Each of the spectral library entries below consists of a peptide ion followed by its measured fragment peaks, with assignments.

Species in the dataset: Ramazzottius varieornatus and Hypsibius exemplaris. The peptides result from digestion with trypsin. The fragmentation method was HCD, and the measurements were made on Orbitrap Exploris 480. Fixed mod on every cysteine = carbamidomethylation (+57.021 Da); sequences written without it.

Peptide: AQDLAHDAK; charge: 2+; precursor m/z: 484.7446
-----
	101.29|6
	110.07|22 = imm. H
	129.10|20 = y1-H2O
	130.09|11 = y1-NH3
	147.11|13 = y1
	156.96|5
	166.05|7
	172.11|6 = a2
	183.08|41 = b2-NH3
	200.10|42 = b2
	200.14|7 = y2-H2O
	218.15|36 = y2
	244.09|8 = int QD
	253.09|16 = int HD
	263.53|6
	298.10|11 = b3-NH3
	315.13|26 = b3
	324.13|13 = int AHD
	333.18|16 = y3
	334.13|5
	437.21|12 = int DLAH
	440.22|13 = y8-H2O^2
	440.71|32 = y8-NH3^2
	458.32|5
	467.23|19
	470.24|21 = y4
	541.27|28 = y5
	552.24|25
	623.28|16
	654.36|25 = y6
	663.28|14
	716.29|6
	751.35|14
	769.38|100 = y7
	880.41|11 = y8-NH3
-----
Estimated confidence: very high

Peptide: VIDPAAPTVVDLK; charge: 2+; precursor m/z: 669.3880
-----
	147.11|12 = y1
	164.18|14
	169.10|27 = int PA
	185.09|15
	185.16|96 = a2
	213.16|39 = b2
	228.13|14
	237.98|15
	240.14|26 = int PAA
	260.20|20 = y2
	284.13|45 = int DPA
	328.19|23 = b3
	355.16|29 = int DPAA
	505.80|40 = y10^2
	547.29|12
	584.31|15
	664.34|16
	751.40|22
	771.46|100 = y7
	842.50|33 = y8
	913.53|27 = y9
	1010.59|93 = y10
	1125.62|55 = y11
-----
Estimated confidence: very high